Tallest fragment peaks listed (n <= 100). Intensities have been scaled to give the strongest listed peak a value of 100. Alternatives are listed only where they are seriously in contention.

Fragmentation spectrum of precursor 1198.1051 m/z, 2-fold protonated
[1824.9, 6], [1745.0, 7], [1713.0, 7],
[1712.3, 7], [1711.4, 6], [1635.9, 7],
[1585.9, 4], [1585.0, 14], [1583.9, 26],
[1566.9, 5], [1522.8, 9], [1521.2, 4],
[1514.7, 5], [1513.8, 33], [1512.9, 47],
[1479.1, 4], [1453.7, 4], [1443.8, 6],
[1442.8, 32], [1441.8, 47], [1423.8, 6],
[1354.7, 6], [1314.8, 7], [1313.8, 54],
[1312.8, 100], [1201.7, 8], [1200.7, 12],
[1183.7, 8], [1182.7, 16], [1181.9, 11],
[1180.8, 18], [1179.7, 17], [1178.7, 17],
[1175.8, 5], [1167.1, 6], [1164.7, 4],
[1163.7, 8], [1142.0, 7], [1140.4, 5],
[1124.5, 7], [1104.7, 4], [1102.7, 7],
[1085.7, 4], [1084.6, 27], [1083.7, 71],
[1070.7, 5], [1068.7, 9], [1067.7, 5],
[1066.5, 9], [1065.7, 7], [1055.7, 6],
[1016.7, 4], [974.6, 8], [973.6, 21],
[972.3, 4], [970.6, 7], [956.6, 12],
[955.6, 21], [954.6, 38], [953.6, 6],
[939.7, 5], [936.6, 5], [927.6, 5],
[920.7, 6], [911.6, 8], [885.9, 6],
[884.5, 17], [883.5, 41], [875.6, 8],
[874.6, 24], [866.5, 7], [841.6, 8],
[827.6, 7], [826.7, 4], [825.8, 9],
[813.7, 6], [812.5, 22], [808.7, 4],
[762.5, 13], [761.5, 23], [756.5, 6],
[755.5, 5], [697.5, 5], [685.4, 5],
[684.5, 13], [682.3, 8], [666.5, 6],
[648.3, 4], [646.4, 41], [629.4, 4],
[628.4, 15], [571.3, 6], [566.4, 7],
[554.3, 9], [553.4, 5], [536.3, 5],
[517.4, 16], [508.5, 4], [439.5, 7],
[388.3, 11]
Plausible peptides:
1) AIQEELQAAELPEVLDEEVNR	0.99
Modified residues: none | Chemical formula: C102H167N27O39 | Calculated mass: 2394.1914 Da | Error: +1.8 ppm | Explained intensity: 69% | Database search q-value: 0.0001 | Protein: Trichohyalin (Tb07.13M20.220, Q57YC0) | Measured neutral mass: 2394.196 Da
Fragment ions:
m/z 388.3: y(3)
m/z 517.4: y(4)
m/z 553.4: b(5)-H2O
m/z 554.3: b(5)-NH3
m/z 571.3: b(5)
m/z 628.4: y(5)-H2O
m/z 646.4: y(5)
m/z 666.5: b(6)-H2O
m/z 684.5: b(6)
m/z 685.4: b(6) isotope
m/z 761.5: y(6)
m/z 762.5: y(6) isotope
m/z 812.5: b(7)
m/z 813.7: b(7) isotope
m/z 866.5: b(8)-NH3
m/z 874.6: y(7)
m/z 875.6: y(7) isotope
m/z 883.5: b(8)
m/z 884.5: b(8) isotope
m/z 936.6: b(9)-H2O
m/z 954.6: b(9)
m/z 973.6: y(8)
m/z 974.6: y(8) isotope
m/z 1055.7: a(10)
m/z 1065.7: b(10)-H2O
m/z 1066.5: b(10)-NH3
m/z 1067.7: b(10)-NH3 isotope
m/z 1083.7: b(10)
m/z 1102.7: y(9)
m/z 1178.7: b(11)-H2O
m/z 1179.7: b(11)-NH3
m/z 1182.7: y(10)-NH3
m/z 1183.7: y(10)-NH3 isotope
m/z 1312.8: y(11)
m/z 1313.8: y(11) isotope
m/z 1423.8: y(12)-H2O
m/z 1441.8: y(12)
m/z 1442.8: y(12) isotope
m/z 1512.9: y(13)
m/z 1513.8: y(13) isotope
m/z 1566.9: y(14)-NH3
m/z 1583.9: y(14)
m/z 1585.0: y(14) isotope

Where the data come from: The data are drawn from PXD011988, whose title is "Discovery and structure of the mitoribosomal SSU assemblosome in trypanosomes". Biological source: Trypanosoma brucei brucei TREU927. Recorded for this sample: strain: TREU927; material: affinity-purified mitoribosomal small subunit assembly intermediate. The digesting enzyme was trypsin. Mass spectrometer: LTQ Orbitrap Elite. MS2 resolution: low (0.5 m/z tolerance).